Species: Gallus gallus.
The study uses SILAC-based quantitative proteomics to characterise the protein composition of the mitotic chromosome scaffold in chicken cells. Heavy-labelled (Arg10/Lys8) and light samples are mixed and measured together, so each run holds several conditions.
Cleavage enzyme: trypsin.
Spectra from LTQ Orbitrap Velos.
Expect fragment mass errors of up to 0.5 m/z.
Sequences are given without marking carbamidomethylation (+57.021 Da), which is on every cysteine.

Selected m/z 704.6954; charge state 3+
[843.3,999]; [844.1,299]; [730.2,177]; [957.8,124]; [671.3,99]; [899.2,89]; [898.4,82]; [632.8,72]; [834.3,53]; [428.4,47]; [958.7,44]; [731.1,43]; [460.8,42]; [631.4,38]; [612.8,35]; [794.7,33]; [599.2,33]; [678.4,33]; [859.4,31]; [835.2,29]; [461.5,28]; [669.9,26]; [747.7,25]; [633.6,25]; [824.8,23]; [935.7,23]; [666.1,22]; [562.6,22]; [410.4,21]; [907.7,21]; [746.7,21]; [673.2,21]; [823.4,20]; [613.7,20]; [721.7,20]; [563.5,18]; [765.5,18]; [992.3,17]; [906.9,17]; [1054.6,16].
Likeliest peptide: TPTQPEPFNLQIDERGAAK
Probability correct: 0.99
Other candidates: none
Calculated mass: 2111.0647 Da
Peak labels:
* 428.4 = b(4)
* 631.4 = y(6)
* 671.3 = y(18)+++
* 730.2 = y(13)++
* 794.7 = y(14)++
* 843.3 = y(15)++
* 859.4 = y(8)
* 898.4 = b(8)
* 957.8 = y(17)++